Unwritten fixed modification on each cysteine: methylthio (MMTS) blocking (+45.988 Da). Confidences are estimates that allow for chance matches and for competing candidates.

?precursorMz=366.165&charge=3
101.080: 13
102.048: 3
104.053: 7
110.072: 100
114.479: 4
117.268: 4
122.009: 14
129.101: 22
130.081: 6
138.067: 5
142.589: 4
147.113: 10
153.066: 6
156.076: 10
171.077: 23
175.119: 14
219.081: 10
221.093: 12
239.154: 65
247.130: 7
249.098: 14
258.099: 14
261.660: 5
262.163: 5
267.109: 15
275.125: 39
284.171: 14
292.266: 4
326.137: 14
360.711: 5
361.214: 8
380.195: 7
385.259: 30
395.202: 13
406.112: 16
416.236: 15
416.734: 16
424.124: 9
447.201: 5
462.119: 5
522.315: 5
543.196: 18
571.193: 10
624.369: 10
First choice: HHCFLEHK
Posterior probability: 0.95
Molecular formula: C48H69N15O11S2; Calculated mass: 1095.4742 Da; Intensity explained: 43%; Bonds covered: 5 of 7; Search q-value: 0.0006; Precursor neutral mass: 1095.473 Da; Order not shown by the fragments: L5-E6
Fragment annotation: y1+ 147.113; y2+ 284.171; y2++ 142.589; b2+ 275.125; b2++ 138.067; b3+ 424.124; b4+ 571.193; y1-H2O+ 129.101; y3-H2O+ 395.202; b3-H2O+ 406.112; a2+ 247.130; a4+ 543.196; internal LEH 380.195; H immonium 110.072

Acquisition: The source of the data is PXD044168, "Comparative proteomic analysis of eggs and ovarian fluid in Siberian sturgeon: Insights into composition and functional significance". The sample is from Acipenser baerii. Comparative proteomic study of eggs and ovarian fluid collected from the same five hormonally stimulated Siberian sturgeon females in the spawning season. The aim was to characterise the protein composition of both materials and identify differentially abundant proteins and their functions. The digestion used trypsin. The measurements were made on Orbitrap Exploris 480.